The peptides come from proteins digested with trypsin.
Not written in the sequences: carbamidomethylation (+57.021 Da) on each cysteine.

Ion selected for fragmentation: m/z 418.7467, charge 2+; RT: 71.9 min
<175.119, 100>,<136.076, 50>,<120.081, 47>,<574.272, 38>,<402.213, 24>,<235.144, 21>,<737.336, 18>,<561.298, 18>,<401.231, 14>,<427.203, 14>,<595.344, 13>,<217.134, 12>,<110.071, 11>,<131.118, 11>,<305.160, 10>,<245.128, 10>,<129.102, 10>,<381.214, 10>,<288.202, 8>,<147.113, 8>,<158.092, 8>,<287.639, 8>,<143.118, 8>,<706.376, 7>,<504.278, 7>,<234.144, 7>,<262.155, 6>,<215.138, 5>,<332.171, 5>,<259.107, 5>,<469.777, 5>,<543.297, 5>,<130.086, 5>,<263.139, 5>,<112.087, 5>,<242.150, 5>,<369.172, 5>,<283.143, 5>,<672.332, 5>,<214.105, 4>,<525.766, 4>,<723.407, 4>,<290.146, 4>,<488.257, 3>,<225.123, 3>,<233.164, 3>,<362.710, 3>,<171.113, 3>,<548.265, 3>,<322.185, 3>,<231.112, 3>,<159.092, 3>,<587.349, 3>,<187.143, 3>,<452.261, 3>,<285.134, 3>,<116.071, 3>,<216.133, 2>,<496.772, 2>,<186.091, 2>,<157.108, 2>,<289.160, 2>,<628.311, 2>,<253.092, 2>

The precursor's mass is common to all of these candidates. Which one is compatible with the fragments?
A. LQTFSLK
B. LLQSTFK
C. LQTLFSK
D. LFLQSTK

It is C, LQTLFSK. Counting the matched b and y ions gives 4 for A, 2 for B, 6 for C and 2 for D.

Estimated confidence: 98%
Assignments: 120.081: imm(F) | 129.102: y1-H2O | 130.086: y1-NH3 | 147.113: y1 | 216.133: y2-H2O | 225.123: b2-NH3 | 234.144: y2 | 242.150: b2 | 381.214: y3 | 595.344: y5 | 706.376: y6-NH3 | 723.407: y6